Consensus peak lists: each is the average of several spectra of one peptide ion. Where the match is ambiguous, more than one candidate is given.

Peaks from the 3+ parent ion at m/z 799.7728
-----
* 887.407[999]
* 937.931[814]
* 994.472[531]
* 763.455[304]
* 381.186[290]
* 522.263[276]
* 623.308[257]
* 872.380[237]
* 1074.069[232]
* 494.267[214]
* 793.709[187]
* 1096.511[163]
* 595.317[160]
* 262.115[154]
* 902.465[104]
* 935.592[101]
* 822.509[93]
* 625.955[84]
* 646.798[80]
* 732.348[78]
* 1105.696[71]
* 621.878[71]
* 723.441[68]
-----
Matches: {"HIASFNSDPSVHGILVQLPLPR": 0.90}
PTMs: none
Elemental formula: C109H173N31O30
Bonds covered: 7 of 21
Assigned peaks: 381.186 [internal-SVHG] | 621.878 [y11^2+] | 646.798 [b12^2+] | 723.441 [y6] | 763.455 [y14^2+] | 822.509 [y7] | 872.380 [b8] | 935.592 [y8] | 1074.069 [y20^2+] | 1105.696 [y10]

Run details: The sample was obtained from Zea mays. Tandem mass spectra were obtained by CID.